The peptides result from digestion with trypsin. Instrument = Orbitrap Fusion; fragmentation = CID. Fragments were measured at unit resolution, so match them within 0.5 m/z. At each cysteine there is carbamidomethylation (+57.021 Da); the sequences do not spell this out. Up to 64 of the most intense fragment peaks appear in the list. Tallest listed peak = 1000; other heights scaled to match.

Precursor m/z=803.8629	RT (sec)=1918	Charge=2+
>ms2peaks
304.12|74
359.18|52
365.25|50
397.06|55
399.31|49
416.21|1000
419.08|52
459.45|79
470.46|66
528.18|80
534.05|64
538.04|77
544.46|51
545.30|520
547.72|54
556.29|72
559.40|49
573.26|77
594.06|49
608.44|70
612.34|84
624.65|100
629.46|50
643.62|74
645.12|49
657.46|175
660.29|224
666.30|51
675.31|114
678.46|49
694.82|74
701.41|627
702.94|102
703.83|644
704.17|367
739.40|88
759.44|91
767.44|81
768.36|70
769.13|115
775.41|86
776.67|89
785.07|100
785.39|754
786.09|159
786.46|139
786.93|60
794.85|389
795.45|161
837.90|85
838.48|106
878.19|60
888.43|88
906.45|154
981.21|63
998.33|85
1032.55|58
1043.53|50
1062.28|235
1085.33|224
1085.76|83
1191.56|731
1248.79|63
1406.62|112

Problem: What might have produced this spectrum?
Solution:
1. TVGTYSCHGVEPGSR	0.99

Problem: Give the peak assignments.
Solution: 359.18 [b4], 399.31 [y4-17], 416.21 [y4], 528.18 [y5-17], 545.30 [y5], 624.65 [y11^2], 666.30 [y12-18^2], 675.31 [y12^2], 694.82 [y13-18^2], 701.41 [y7], 703.83 [y13^2], 794.85 [parent-18^2], 838.48 [y8], 888.43 [b8-18], 906.45 [b8], 998.33 [y9], 1191.56 [b11], 1406.62 [y13]

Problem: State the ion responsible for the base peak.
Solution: The m/z 416.21 peak is y4, meaning the last 4 residues (PGSR), charge 1+.

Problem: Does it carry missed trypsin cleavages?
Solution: No missed cleavages.

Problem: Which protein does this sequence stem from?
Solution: PPM-type phosphatase domain-containing protein (AB1Y20_010410, A0AB34IS29), residues 71 to 85.